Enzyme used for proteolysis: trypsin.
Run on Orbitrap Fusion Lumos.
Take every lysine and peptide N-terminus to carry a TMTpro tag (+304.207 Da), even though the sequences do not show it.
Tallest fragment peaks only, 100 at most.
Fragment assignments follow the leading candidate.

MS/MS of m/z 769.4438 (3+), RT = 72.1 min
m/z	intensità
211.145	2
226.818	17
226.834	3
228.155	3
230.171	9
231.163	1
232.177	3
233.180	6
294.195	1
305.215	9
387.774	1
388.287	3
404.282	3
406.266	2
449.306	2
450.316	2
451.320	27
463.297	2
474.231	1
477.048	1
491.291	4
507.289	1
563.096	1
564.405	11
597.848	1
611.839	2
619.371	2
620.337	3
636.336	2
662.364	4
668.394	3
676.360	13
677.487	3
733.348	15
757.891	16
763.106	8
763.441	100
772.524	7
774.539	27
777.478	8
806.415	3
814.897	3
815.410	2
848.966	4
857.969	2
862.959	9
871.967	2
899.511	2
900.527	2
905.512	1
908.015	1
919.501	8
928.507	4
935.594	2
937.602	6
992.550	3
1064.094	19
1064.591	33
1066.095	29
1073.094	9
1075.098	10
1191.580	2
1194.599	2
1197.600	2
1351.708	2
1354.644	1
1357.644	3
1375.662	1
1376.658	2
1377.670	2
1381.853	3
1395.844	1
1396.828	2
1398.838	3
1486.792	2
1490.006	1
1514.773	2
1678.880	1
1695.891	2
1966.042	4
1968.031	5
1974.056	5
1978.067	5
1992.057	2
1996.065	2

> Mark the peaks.
prec-18^3 = 763.44, y4 = 774.54, y1 = 451.32, b7-18^2 = 757.89, b3-18 = 733.35, b6-18^2 = 676.36, y2 = 564.41, cleaved tag = 305.22, b9-18^2 = 862.96, b10-18^2 = 919.50, y5 = 937.60, b10^2 = 928.51, y3 = 677.49, b8-18^2 = 806.42, b7-18 = 1514.77, b5-18^2 = 611.84, b6-18 = 1351.71, b9^2 = 871.97, b2 = 636.34, y10^2 = 900.53, GKE internal = 619.37, PL internal = 211.15, y4^2 = 387.77, b1 = 507.29

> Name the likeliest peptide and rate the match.
W[Oxidation]EDGKEYPLIK [fairly confident]

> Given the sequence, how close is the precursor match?
The error is -1.9 ppm, given a calculated m/z of 769.4453.

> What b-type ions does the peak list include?
b1, b2, b9 and b10.

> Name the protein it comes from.
Large ribosomal subunit protein bL31B (rpmE2, Q6MRL0), residues 37 to 47.

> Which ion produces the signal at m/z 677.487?
It is y3 at m/z 677.487: the last 3 residues (LIK), charge 1+.